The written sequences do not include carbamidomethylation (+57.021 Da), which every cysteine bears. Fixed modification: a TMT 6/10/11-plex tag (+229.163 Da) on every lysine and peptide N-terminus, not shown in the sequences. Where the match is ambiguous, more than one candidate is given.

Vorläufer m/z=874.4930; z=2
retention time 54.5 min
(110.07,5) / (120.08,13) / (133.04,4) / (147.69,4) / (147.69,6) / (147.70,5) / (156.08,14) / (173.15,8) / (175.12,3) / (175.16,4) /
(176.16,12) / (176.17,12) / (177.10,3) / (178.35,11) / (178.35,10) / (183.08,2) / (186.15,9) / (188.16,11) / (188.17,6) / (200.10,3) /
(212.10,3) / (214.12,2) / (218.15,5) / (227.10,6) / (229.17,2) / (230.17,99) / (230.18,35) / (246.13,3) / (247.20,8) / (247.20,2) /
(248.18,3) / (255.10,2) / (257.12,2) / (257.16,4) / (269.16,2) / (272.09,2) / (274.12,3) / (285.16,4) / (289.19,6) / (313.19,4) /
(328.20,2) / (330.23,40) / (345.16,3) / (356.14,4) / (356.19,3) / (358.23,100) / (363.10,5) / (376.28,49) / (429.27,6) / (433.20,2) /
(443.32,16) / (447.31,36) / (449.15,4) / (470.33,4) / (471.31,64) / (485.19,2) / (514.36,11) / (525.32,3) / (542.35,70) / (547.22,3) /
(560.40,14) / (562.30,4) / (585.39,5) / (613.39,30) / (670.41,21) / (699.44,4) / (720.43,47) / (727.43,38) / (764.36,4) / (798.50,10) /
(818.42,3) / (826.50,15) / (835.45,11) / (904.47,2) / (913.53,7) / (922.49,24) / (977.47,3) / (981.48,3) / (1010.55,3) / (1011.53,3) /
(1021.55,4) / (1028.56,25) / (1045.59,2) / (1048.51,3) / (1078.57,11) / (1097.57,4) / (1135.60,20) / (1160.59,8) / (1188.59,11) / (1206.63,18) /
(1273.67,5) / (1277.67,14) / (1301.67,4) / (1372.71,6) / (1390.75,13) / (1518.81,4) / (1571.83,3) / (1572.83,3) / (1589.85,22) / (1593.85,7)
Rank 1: QLAAGGVSDCLAK, 0.99
Modified residues: only the fixed ones
Formula: C69[13C]8H132N18[15N]2O23S
Calculated monoisotopic mass: 1746.9704 Da
Precursor error: +0.6 ppm
Matched intensity: 74%
Cleavages seen: 12 of 12
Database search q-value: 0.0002
Organism: Mus musculus
Observed mass: 1746.971 Da
Order not shown by the fragments: none
Peak assignments: immonium C(cam) = 133.04, internal AAG = 200.10, internal GGV = 214.12, tag ion = 230.17, internal CL-CO = 246.13, internal AAGG = 257.12, internal CL = 274.12, internal AGGV = 285.16, internal LAAG = 313.19, a1+ = 330.23, internal CLA = 345.16, b1+ = 358.23, internal SDC = 363.10, y1+ = 376.28, a2+ = 443.32, y2+ = 447.31, b2+ = 471.31, a3+ = 514.36, b3-NH3+ = 525.32, b3+ = 542.35, y3+ = 560.40, a4+ = 585.39, b4+ = 613.39, b5+ = 670.41, a6+ = 699.44, y4+ = 720.43, b6+ = 727.43, a7+ = 798.50, y5-NH3+ = 818.42, b7+ = 826.50, y5+ = 835.45, y6-H2O+ = 904.47, b8+ = 913.53, y6+ = 922.49, b9-H2O+ = 1010.55, b9-NH3+ = 1011.53, y7+ = 1021.55, b9+ = 1028.56, y8+ = 1078.57, y9+ = 1135.60, a10+ = 1160.59, b10+ = 1188.59, y10+ = 1206.63, a11+ = 1273.67, y11+ = 1277.67, b11+ = 1301.67, b12+ = 1372.71, y12+ = 1390.75

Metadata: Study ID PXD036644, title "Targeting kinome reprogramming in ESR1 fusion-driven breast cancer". The study's record names Homo sapiens and Mus musculus. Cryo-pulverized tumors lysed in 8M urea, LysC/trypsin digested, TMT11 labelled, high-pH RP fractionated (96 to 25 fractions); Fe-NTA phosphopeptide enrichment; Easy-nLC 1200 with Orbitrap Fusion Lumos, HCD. Sample conditions: material: patient-derived xenograft tumor; clinical group: ER-positive breast cancer; fraction: 04. Proteolysis was carried out with trypsin. Fragmentation technique: HCD.